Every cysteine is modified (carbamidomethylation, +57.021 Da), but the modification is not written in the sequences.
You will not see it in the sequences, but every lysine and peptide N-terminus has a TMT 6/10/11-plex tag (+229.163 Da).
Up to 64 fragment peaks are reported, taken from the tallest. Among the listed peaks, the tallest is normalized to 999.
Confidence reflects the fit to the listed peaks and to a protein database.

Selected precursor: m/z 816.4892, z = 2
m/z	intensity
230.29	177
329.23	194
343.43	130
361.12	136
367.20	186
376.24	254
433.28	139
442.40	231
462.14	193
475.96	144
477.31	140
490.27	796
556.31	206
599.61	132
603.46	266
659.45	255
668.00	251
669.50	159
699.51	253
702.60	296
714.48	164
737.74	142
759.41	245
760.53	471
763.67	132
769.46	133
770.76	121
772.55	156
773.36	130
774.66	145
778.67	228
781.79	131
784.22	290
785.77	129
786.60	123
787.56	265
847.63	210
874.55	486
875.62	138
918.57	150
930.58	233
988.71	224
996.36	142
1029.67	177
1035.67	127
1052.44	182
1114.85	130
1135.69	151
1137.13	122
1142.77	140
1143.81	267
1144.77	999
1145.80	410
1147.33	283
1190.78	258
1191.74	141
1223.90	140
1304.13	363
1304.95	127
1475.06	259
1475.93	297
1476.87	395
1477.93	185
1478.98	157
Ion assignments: y1 +K = 376.24, y2 +G = 433.28, y3 +G = 490.27, y4 +L = 603.46, y5 +V = 702.60, y7 +SE = 918.57, y11 = 1190.78, y12 +L = 1304.13, b1 +V = 329.23, b2 +L = 442.40, b4 +GG = 556.31, b6 +AS = 714.48, b8 +SE = 930.58, b9 +V = 1029.67, b10 +L = 1142.77, y8-NH3 = 988.71, a5 = 599.61, y11 13C = 1191.74, y12 13C = 1304.95
Candidate: VLGGASSEVLGGK
Est. probability: 0.99
Also possible: none in contention
Modified residues: only the fixed ones | Formula: C66[13C]8H128N16[15N]2O22 | Share of listed intensity explained: 31% | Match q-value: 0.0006 | Source protein: Uncharacterized protein (PECAL_4P07020, A0A8J2STP2) | Position in protein: 77-89 | Order not shown by the fragments: A5-S6, S7-E8

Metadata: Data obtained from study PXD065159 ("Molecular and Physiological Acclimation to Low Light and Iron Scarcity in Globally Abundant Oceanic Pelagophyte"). Organism(s): Pelagomonas calceolata. Recorded for this sample: strain: CCMP1756; material: cells; medium: Aquil synthetic seawater; mixed conditions: iron replete, deplete and resupply at high and low light, day and night, plus pooled reference; fraction: 4. The digest was prepared with trypsin. The fragmentation method was CID, and the measurements were made on LTQ Orbitrap Velos. MS2 resolution: low (0.5 m/z tolerance).